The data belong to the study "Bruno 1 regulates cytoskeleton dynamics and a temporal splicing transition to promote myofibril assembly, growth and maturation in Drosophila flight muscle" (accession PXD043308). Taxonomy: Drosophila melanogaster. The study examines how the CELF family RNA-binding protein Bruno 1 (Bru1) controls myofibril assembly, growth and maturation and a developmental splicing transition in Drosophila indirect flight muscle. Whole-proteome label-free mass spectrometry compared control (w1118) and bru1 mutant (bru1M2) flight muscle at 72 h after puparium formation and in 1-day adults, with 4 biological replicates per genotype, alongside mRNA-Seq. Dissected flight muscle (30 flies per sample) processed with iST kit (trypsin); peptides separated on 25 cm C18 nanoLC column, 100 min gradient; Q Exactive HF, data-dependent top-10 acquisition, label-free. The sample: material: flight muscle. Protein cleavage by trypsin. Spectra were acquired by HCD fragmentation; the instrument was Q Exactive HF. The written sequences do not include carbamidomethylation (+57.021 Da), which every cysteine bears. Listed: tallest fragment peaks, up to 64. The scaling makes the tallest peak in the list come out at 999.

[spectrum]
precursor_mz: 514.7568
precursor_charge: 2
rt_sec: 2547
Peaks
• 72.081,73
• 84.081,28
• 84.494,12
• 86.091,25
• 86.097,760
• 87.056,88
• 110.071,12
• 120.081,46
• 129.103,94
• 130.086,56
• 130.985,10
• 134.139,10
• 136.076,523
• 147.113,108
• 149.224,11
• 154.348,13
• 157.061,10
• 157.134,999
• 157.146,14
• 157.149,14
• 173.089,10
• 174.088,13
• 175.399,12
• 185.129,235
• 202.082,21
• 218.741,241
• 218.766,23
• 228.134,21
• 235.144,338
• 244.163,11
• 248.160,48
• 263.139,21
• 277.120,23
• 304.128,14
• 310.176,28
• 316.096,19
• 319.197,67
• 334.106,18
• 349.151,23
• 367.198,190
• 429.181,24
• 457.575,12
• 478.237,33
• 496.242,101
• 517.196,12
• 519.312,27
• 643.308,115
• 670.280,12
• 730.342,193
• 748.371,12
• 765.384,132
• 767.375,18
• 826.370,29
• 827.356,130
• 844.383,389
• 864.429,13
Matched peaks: 147.113 y1 | 310.176 y2 | 367.198 y3 | 496.242 y4 | 643.308 y5 | 730.342 y6 | 844.383 y7 | 185.129 b2 | 129.103 y1-H2O | 130.086 y1-NH3 | 826.370 y7-H2O | 827.356 y7-NH3 | 157.134 a2 | 174.088 internal-NS-CO | 202.082 internal-NS | 228.134 internal-LN | 277.120 internal-FE | 349.151 internal-NSF | 84.081 immonium K-NH3 | 86.097 immonium L/I | 87.056 immonium N | 120.081 immonium F | 136.076 immonium Y
Best hit: ALNSFEGYK
ID confidence: secure
Modifications: none
Molecular formula: C47H69N11O15
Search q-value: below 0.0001
Protein's organism: Drosophila melanogaster